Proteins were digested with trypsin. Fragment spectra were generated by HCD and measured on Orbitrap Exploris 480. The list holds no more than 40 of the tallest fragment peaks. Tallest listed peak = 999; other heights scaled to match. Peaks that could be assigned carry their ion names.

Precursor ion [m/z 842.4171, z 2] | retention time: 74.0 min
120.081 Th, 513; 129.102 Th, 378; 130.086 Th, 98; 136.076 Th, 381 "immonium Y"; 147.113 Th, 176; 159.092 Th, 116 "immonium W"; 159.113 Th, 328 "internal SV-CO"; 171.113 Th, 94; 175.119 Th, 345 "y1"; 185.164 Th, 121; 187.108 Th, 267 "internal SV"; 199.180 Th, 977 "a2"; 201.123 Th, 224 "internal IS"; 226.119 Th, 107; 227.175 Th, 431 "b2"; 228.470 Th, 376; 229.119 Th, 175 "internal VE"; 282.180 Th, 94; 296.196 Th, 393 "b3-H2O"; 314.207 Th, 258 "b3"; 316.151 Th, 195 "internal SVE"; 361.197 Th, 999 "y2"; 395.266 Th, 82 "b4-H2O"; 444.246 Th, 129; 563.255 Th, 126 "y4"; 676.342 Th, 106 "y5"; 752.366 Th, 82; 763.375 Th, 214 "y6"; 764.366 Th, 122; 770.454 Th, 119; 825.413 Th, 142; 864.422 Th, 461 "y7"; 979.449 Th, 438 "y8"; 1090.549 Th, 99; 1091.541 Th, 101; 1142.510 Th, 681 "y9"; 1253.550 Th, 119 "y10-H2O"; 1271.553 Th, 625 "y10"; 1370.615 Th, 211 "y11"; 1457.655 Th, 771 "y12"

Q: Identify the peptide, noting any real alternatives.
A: IISVEYDTSLSDWR (prob. 0.99)

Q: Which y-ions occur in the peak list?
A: y1, y2, y4, y5, y6, y7, y8, y9, y10, y11 and y12.

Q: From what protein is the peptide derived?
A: Protein SERAC1 (SERAC1, Q96JX3), residues 448 to 461.

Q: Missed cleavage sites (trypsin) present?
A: None.